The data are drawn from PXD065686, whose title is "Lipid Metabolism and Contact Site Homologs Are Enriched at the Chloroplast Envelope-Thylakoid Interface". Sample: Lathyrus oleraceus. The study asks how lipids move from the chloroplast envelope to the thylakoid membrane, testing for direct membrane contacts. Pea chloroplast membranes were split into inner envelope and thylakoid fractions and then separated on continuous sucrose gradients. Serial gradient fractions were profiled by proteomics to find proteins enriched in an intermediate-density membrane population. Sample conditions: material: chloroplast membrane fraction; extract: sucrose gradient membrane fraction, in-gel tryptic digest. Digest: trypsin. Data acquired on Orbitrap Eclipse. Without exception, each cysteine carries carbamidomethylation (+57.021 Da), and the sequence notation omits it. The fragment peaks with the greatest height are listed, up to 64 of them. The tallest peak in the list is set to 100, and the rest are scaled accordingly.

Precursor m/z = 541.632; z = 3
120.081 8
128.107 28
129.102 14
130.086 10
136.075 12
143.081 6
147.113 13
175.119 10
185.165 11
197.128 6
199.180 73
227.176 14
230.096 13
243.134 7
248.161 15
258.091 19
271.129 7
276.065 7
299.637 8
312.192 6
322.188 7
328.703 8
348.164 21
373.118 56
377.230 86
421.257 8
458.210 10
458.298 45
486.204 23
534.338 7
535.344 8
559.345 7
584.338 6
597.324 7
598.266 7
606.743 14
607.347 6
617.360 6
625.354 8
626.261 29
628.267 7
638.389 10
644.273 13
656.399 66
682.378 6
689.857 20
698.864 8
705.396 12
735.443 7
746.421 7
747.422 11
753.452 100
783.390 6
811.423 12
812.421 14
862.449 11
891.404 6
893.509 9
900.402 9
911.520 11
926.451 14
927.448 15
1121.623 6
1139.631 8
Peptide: LIPCDLGTPPTPLTK, probability 99%
Modifications: only the fixed ones | Explained intensity: 64% | Cleavages seen: 9 of 14 | Protein: Inactive ATP-dependent zinc metalloprotease FTSHI 4 (KIW84_051984, A0A9D4WMH4) | Protein's organism: Pisum sativum | Observed mass: 1621.874 Da
Labelled peaks: 147.11 is y1; 248.16 is y2; 458.30 is y4; 559.35 is y5; 656.40 is y6; 328.70 is y6^2+; 753.45 is y7; 377.23 is y7^2+; 911.52 is y9; 1139.63 is y11; 698.86 is y13^2+; 227.18 is b2; 129.10 is y1-H2O; 130.09 is y1-NH3; 638.39 is y6-H2O; 735.44 is y7-H2O; 893.51 is y9-H2O; 1121.62 is y11-H2O; 689.86 is y13-H2O^2+; 199.18 is a2; 230.10 is internal PC-CO; 258.09 is internal PC; 276.07 is internal CD; 312.19 is internal TPL; 373.12 is internal PCD; 486.20 is internal IPCD; 607.35 is internal PPTPLT; 644.27 is internal PCDLGT